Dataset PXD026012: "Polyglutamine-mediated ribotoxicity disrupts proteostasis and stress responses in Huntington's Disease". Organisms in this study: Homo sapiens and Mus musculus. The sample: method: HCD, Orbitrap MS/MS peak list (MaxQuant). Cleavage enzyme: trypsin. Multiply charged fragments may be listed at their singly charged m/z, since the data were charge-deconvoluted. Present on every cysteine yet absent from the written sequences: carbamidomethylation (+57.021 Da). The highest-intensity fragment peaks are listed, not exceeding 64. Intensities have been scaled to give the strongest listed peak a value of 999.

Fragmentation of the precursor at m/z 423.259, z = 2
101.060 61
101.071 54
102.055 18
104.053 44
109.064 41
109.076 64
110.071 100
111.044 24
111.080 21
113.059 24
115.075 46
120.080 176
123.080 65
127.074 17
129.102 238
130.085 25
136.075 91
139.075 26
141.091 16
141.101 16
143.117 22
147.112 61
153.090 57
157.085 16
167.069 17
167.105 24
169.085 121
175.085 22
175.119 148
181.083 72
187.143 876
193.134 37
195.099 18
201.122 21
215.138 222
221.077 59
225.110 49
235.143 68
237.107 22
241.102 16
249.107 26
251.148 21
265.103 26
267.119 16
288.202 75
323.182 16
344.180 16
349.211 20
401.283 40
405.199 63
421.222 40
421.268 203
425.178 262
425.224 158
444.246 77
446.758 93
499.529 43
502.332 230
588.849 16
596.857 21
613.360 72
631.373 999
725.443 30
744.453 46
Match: TLETLIR
Match confidence: 70%
Could also be: TLETLLR (30%)
The sequence fits with Ile and with Leu.
Fragment matches for the first candidate:
102.055: E immonium
175.119: y1
187.143: a2
215.138: b2
288.202: y2
344.180: b3
401.283: y3
502.332: y4
613.360: y5-H2O
631.373: y5
744.453: y6